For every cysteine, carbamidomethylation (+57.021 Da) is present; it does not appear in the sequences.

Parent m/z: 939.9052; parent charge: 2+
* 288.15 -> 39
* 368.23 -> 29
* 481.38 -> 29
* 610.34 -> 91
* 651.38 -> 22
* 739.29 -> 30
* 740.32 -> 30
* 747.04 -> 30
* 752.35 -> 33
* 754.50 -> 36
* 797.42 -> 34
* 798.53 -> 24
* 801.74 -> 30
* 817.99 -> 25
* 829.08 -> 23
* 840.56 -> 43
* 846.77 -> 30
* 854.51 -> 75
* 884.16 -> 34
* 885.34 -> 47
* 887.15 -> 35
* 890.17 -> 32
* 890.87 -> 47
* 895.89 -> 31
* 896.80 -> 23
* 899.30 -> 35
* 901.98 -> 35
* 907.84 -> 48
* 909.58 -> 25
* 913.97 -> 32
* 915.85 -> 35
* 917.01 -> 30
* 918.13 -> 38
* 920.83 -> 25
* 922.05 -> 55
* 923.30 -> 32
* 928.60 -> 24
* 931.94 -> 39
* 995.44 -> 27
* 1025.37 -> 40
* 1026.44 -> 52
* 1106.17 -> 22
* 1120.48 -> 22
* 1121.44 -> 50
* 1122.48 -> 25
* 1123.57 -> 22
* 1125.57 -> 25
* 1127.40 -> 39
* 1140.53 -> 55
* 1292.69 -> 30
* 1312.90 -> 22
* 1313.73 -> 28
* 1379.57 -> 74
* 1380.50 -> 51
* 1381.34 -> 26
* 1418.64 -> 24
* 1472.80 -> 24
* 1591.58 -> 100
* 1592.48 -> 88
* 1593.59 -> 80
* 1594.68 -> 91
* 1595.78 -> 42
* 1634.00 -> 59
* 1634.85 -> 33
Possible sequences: {"KDYCGDDCITTFDIR": "99%"}
PTMs: only the fixed ones
Formula: C78H119N21O29S2
Calculated mass: 1877.7924 Da
Mass error: +1.8 ppm
Backbone bonds with an ion: 6 of 14
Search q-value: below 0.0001
Residues whose order the peaks leave open: K1-Y3, C4-D6, C8-I9, T11-D13, I14-R15
Annotation: 288.15 y2, 651.38 y5, 752.35 y6, 1025.37 y8, 1140.53 y9, 1472.80 y12, 739.29 b6, 1127.40 b9, 1591.58 b13, 1592.48 b13 M+1

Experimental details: The sample material stems from Eubacterium limosum. The sample: strain: ATCC 8486; genome: CP019962.1; material: cells; treatment: gamma-butyrobetaine as growth substrate; dose: 50 mM; medium: defined anaerobic low salt medium. For digestion, trypsin was used. Mass spectrometer used: Orbitrap Fusion. Fragment masses are of low resolution, good to about 0.5 m/z.